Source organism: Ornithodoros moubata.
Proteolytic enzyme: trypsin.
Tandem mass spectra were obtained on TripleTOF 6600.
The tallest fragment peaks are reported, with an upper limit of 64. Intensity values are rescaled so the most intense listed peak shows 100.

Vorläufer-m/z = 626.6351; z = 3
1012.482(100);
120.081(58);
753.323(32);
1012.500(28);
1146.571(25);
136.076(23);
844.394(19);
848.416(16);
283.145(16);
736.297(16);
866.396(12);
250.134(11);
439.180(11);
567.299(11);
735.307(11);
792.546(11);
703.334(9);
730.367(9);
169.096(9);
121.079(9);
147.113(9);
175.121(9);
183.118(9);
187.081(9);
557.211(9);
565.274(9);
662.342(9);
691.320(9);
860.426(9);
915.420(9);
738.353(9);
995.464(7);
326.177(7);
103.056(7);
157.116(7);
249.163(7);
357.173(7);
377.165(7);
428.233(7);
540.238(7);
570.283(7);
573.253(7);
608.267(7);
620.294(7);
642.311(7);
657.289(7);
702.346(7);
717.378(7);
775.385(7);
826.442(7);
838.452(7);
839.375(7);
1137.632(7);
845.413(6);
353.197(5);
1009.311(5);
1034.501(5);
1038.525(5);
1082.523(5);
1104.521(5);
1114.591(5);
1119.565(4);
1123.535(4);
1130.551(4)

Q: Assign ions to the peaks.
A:
147.11 → y(1)
567.30 → y(4)
730.37 → y(5)
844.39 → y(6)
915.42 → y(7)
1012.50 → y(8)
753.32 → b(6)
866.40 → b(7)
1034.50 → b(9)
357.17 → y(5)-NH3++
995.46 → y(8)-NH3
775.39 → y(13)-H2O++
735.31 → b(6)-H2O
736.30 → b(6)-NH3
848.42 → b(7)-H2O
1130.55 → b(10)-H2O
283.15 → a(2)
169.10 → PA internal
120.08 → imm. F
136.08 → imm. Y

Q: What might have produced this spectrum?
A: FYQEQGIPANYFC[+57.0215]LK
Assignment confidence: secure, 99%

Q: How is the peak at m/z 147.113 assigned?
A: m/z 147.113 is identified as y(1), representing the last residue (K), charge 1+.

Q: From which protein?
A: Lipoprotein (A0A1Z5KX70), residues 534 to 548 (other genes whose proteins hold it: 1).

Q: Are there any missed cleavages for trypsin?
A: Count: 0.

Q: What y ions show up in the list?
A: y1, y4, y5, y6, y7 and y8.